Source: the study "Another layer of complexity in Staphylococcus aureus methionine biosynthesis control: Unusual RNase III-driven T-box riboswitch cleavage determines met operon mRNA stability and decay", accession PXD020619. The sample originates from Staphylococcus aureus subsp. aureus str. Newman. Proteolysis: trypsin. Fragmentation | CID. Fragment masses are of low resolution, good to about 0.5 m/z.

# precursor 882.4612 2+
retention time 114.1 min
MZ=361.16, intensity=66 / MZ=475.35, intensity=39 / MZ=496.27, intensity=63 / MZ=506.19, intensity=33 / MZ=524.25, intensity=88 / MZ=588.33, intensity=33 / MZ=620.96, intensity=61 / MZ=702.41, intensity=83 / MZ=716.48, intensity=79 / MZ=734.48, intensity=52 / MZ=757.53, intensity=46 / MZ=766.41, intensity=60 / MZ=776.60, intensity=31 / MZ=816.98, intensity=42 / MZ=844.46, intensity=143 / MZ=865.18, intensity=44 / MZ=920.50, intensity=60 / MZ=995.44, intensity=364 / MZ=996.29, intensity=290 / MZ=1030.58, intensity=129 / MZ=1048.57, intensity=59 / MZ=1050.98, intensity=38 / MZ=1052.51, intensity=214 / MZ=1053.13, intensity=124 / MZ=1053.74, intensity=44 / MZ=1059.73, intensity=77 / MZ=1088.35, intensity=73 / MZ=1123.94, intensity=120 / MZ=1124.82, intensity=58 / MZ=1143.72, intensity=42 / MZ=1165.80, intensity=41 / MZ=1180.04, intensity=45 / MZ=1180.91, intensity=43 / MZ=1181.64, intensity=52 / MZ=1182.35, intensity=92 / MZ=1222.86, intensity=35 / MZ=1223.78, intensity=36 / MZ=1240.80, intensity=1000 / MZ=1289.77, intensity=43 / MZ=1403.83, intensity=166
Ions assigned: 1240.80: y(10)+, 1403.83: y(11)+, 844.46: y(7)+, 1030.58: y(8)+, 524.25: b(4)+, 702.41: y(11)++, 361.16: b(3)+, 496.27: a(4)+, 620.96: y(10)++, 920.50: b(7)+, 766.41: y(12)++, 1048.57: b(8)+, 734.48: b(6)+, 757.53: y(12)-H2O++, 1289.77: b(10)+, 1143.72: y(9)+, 816.98: y(13)++, 475.35: y(4)+, 1223.78: y(10)-NH3+, 1222.86: y(10)-H2O+, 588.33: y(5)+, 506.19: b(4)-H2O+
Putative IDs:
1. MTQYPLWQQLNTLK | very high
Chemical formula: C81H126N20O22S
Intensity explained: 56%
Cleavages seen: 10 of 13
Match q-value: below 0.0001
Precursor neutral mass: 1762.908 Da